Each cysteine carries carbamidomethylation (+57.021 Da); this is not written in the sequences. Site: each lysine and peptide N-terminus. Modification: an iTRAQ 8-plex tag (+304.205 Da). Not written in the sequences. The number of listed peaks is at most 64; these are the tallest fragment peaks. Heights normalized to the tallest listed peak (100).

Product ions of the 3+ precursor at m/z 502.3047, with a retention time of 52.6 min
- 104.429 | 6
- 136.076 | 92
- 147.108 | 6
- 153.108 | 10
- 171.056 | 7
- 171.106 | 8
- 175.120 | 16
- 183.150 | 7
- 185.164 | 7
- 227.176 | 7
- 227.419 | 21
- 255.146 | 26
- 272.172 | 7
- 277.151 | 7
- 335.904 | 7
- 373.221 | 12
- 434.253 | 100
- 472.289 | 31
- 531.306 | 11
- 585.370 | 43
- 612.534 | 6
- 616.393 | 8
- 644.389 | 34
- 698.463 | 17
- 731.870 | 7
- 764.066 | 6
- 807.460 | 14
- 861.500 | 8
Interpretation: EPLYILVTPR [99%]
Modified residues: only the fixed ones
Molecular formula: C64[13C]7H117N16[15N]O18
Calculated monoisotopic mass: 1503.8968 Da
Bond coverage: 9 of 9
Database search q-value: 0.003
Termini: one end was not made by the enzyme
Stretches of unproven order: none
Interpreted peaks:
* 175.120 = y1
* 272.172 = y2
* 373.221 = y3
* 472.289 = y4
* 585.370 = y5
* 698.463 = y6
* 434.253 = b1
* 531.306 = b2
* 644.389 = b3
* 807.460 = b4
* 255.146 = y2-NH3
* 616.393 = a3
* 227.176 = internal IL
* 136.076 = immonium Y

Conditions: Material from Capra hircus was analysed. Recorded for this sample: strain: Anhui white goat; material: ovary; itraq mix: prepubertal and pubertal ovaries. Proteins were digested with trypsin. Spectra from Q Exactive HF.